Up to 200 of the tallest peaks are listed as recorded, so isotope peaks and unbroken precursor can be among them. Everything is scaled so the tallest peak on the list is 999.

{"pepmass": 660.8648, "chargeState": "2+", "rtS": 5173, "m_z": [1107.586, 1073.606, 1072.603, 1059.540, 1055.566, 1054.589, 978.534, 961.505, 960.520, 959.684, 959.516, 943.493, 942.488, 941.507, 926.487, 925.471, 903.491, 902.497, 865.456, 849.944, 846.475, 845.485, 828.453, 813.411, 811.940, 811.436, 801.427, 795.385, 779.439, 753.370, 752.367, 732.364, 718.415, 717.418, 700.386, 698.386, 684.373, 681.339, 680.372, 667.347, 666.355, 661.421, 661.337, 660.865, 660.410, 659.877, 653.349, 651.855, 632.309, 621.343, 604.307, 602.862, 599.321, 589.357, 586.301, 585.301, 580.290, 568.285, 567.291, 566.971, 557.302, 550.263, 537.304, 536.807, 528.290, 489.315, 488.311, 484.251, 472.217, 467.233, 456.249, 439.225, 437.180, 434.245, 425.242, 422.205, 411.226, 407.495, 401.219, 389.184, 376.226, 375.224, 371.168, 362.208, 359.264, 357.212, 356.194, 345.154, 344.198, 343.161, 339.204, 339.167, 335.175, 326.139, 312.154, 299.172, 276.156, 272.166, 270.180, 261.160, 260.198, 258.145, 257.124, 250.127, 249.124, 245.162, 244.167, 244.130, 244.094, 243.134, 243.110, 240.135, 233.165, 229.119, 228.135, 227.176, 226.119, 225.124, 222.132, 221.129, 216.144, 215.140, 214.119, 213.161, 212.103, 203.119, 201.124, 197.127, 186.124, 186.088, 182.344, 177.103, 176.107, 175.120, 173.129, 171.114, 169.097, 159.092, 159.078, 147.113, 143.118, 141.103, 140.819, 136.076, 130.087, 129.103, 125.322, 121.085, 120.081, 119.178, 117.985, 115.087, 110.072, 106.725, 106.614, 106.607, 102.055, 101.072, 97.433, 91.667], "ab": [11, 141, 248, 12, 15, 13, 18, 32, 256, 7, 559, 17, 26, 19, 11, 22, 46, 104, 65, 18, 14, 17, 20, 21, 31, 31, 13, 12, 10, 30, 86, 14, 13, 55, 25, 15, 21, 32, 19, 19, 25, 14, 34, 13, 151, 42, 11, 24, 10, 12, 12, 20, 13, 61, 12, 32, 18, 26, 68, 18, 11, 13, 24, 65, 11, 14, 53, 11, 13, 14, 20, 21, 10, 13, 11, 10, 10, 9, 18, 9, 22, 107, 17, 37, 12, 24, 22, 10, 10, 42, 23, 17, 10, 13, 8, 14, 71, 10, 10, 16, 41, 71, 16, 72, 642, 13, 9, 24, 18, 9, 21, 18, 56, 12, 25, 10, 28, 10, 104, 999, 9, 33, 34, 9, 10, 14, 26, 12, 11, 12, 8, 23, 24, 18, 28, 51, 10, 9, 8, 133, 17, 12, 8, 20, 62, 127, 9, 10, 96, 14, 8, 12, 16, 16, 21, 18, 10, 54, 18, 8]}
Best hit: TFIGGQQTIVEK
Confidence in the match: confident, 99%
Elemental formula: C59H97N15O19
Precursor error: +4.9 ppm
Explained intensity: 70%
Bond coverage: 9 of 11
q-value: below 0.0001
From protein: X-linked lymphocyte-regulated 5B (Xlr5b, A2BI50)
Organism: Mus musculus
Precursor neutral mass: 1319.715 Da
Order not shown by the fragments: T1-F2, G5-Q6
Peak annotations: 101.072 imm(Q), 102.055 imm(E), 120.081 imm(F), 121.085 imm(F)+i, 129.103 y(1)-H2O, 130.087 y(1)-NH3, 143.118 internal-IG-CO, 147.113 y(1), 171.114 internal-IG, 186.088 internal-GQ, 197.127 internal-TI-H2O, 201.124 internal-VE-CO, 213.161 internal-IV, 215.140 internal-TI, 216.144 internal-TI+i, 221.129 a(2), 222.132 a(2)+i, 228.135 internal-IGG, 229.119 internal-VE, 233.165 internal-FI-CO, 243.110 internal-GGQ, 249.124 b(2), 250.127 b(2)+i, 257.124 internal-QQ, 258.145 y(2)-H2O, 261.160 internal-FI, 276.156 y(2), 344.198 b(3)-H2O, 356.194 internal-IGGQ, 357.212 y(3)-H2O, 362.208 b(3), 371.168 internal-GGQQ, 375.224 y(3), 376.226 y(3)+i, 401.219 b(4)-H2O, 488.311 y(4), 489.315 y(4)+i, 528.290 y(10)-NH3^2, 536.807 y(10)^2, 537.304 y(10)^2+i, 589.357 y(5), 604.307 b(6), 651.855 precursor-H2O^2, 660.865 precursor^2, 700.386 y(6)-NH3, 717.418 y(6), 718.415 y(6)+i, 732.364 b(7), 828.453 y(7)-NH3, 902.497 y(8), 941.507 y(9)-H2O, 942.488 y(9)-NH3, 943.493 y(9)-NH3+i, 959.516 y(9), 960.520 y(9)+i, 1054.589 y(10)-H2O, 1072.603 y(10), 1073.606 y(10)+i

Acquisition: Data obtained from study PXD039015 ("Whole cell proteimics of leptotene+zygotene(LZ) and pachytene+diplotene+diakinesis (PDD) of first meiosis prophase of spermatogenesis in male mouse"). Organism: Mus musculus. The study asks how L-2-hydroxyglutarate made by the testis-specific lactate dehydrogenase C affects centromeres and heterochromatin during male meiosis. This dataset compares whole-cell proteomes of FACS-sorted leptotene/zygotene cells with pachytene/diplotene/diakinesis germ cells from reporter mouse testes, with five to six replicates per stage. Protein digestion was performed with trypsin. The spectra come from Q Exactive Plus, and fragmentation was by HCD.